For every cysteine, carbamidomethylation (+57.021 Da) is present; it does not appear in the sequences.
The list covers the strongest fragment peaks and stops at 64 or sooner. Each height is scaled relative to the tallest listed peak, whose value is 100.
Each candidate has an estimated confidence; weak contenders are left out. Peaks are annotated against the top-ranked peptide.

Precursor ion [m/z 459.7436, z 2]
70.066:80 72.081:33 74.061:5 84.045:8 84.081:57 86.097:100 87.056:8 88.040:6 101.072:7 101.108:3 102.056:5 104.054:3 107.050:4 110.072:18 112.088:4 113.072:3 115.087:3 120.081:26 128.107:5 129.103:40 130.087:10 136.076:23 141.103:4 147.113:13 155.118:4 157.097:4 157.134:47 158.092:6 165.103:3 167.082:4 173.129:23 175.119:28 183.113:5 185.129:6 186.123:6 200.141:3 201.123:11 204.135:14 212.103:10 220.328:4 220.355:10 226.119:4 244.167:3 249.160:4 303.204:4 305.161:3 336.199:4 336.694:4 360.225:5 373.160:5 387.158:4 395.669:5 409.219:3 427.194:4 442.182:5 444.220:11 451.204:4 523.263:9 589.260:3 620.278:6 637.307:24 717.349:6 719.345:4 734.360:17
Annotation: y1 (175.119); y3 (409.219); y4 (523.263); y5 (637.307); y6 (734.360); b2 (185.129); y1-17 (158.092); y2-17 (305.161); y5-17 (620.278); a2 (157.134); internal-PN (212.103); P immonium (70.066); L/I immonium (86.097); N immonium (87.056); R-17 immonium (112.088); F immonium (120.081)
Assignment: AIPNNSFR
Probability correct: 99%
Not ruled out: none found
Formula: C40H63N13O12
Calculated mass: 917.4719 Da
Bond coverage: 5 of 7
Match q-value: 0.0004
Taxon: Saccharomyces cerevisiae
Measured neutral mass: 917.473 Da
Order not shown by the fragments: A1-I2, S6-F7

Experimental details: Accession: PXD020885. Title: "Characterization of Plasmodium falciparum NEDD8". Sample organism: Saccharomyces cerevisiae. Recorded for this sample: strain: BY4741; material: anti-HA immunoprecipitate of cell lysate; genotype: rub1 deletion expressing HA-tagged P. falciparum NEDD8; treatment: anti-HA immunoprecipitation; medium: YPD; extract: in-gel tryptic digest. The proteins had been digested by trypsin. Acquisition details: instrument Q Exactive HF, fragmentation HCD.